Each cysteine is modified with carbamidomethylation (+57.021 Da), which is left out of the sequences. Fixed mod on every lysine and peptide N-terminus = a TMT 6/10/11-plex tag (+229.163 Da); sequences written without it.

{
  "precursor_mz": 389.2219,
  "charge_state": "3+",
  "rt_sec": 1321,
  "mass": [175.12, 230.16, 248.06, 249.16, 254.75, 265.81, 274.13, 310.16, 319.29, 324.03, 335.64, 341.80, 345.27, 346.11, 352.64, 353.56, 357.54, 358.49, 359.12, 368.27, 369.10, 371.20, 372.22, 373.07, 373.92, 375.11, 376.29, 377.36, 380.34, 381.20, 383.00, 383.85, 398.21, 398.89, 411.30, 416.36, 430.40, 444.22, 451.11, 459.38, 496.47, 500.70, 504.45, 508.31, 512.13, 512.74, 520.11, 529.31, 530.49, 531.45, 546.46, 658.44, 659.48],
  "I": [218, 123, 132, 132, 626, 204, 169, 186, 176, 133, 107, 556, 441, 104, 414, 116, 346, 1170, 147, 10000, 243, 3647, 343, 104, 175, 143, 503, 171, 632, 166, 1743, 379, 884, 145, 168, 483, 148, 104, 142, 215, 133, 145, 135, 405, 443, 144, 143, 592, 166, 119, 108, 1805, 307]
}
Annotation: 175.12: y1 +R, 371.20: y3 +PV, 508.31: y4 +H, 254.75: y4++, 345.27: b1 +N(deam), 416.36: b2 +A, 529.31: b3 +I, 658.44: b4 +E, 398.21: b5++ or b2-H2O, 372.22: y3 isotope, 530.49: b3 isotope, 659.48: b4 isotope
Proposed sequence: N(deam)AIEHPVR, probability 0.99
Modified residues: deamidation on N1
Molecular formula: C48[13C]4H85N14[15N]O15
Theoretical neutral mass: 1164.6454 Da
Precursor mass error: -1.3 ppm
Cleavages seen: 6 of 7
Protein match: Transmembrane 9 superfamily member 2 (TM9SF2, Q99805)
Position in protein: 496-503
Measured neutral mass: 1164.644 Da

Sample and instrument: The biological material was derived from Homo sapiens. Experimental condition: fraction: 5. Proteins were digested with trypsin. Note that the data were acquired on Orbitrap Fusion Lumos with CID fragmentation. Expect fragment mass errors of up to 0.5 m/z.